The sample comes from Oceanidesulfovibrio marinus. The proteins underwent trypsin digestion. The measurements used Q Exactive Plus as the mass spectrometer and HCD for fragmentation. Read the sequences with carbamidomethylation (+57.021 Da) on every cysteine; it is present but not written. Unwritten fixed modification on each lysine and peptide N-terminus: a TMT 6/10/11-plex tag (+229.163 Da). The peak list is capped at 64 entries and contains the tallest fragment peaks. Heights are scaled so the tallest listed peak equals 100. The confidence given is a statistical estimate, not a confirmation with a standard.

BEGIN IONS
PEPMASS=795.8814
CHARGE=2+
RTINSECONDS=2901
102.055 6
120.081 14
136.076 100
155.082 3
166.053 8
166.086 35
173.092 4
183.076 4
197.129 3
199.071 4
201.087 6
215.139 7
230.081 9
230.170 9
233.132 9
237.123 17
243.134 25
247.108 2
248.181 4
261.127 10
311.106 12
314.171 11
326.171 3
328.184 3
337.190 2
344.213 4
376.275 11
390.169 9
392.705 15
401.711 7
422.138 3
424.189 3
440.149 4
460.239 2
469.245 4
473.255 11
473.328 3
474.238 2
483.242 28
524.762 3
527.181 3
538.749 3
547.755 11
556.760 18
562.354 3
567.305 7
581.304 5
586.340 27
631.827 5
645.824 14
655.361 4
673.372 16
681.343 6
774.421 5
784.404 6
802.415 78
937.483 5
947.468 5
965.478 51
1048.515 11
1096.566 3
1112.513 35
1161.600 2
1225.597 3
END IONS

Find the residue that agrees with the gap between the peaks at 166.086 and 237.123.
With a residue mass of 71.037, alanine (A) matches the gap of 71.037.

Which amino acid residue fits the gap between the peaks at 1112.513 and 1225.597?
Spacing 113.084 -> leucine or isoleucine (L/I), residue mass 113.084.

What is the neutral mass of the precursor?
1589.748 Da, i.e. (m/z − 1.00728) × 2.

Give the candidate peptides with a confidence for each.
NELSEYM[Oxidation]LEAF - 0.99

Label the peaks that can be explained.
mz,ion
102.055,imm E
120.081,imm F
136.076,imm Y
166.086,y1
173.092,internal EA-28
183.076,internal EA-18
201.087,internal EA
215.139,internal EL-28
230.170,whole tag
233.132,internal M[Oxidation]L-28
237.123,y2
243.134,internal EL
261.127,internal M[Oxidation]L
311.106,internal YM[Oxidation]
314.171,internal LEA
344.213,b1
390.169,internal M[Oxidation]LE
422.138,internal EYM[Oxidation]-18
424.189,internal YM[Oxidation]L
440.149,internal EYM[Oxidation]
473.255,b2
527.181,internal SEYM[Oxidation]
586.340,b3
655.361,b4-18
673.372,b4
774.421,a5
784.404,b5-18
802.415,b5
937.483,a6
947.468,b6-18
965.478,b6
1048.515,b7-64
1112.513,b7
1161.600,b8-64
1225.597,b8

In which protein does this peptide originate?
Nitroreductase family protein (E8L03_16535, A0ABX6NIN8), residues 164 to 174 (not unique: other genes encoding it, 1).

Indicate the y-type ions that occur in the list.
y1 and y2.